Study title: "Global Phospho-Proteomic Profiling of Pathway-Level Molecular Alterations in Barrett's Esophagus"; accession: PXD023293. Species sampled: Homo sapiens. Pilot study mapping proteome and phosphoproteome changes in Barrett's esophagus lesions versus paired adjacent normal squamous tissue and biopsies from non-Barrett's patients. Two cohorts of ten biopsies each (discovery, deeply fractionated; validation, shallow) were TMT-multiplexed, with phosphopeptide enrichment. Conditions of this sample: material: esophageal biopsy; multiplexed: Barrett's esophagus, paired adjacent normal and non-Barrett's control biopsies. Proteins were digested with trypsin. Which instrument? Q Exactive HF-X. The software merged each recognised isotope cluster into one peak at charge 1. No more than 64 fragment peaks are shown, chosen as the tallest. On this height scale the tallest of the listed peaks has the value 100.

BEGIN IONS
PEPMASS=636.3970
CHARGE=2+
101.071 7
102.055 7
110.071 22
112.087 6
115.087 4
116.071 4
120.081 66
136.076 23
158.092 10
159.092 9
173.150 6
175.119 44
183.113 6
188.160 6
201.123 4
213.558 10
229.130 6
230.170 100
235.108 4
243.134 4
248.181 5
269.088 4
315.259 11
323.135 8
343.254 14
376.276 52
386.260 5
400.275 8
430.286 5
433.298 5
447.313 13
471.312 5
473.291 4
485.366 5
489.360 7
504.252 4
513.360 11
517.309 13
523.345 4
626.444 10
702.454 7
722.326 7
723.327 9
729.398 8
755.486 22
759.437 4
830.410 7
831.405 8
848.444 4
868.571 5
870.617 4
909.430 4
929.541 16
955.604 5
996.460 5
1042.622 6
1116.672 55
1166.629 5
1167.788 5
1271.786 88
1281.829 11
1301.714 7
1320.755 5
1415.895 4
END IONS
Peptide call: [TMT6plex]-LGLLELSAAR - firm
PTMs: a TMT 6/10/11-plex tag on the N-terminus
Elemental formula: C54[13C]4H103N14[15N]O16
Calculated monoisotopic mass: 1270.7812 Da
Mass error: -1.4 ppm
Backbone bonds with an ion: 8 of 9
Taxon: Homo sapiens
Neutral mass: 1270.779 Da
Specificity: one end was not made by the enzyme
Residues the ladder does not order: none
Fragment ions:
102.055 Imm-E
112.087 Imm-R-NH3
158.092 y1-NH3
175.119 y1
229.130 y2-NH3
230.170 intact tag
315.259 a1
343.254 b1
400.275 b2
485.366 a3
513.360 b3
517.309 y5
626.444 b4
755.486 b5
759.437 y7
868.571 b6
929.541 y9
955.604 b7
1271.786 p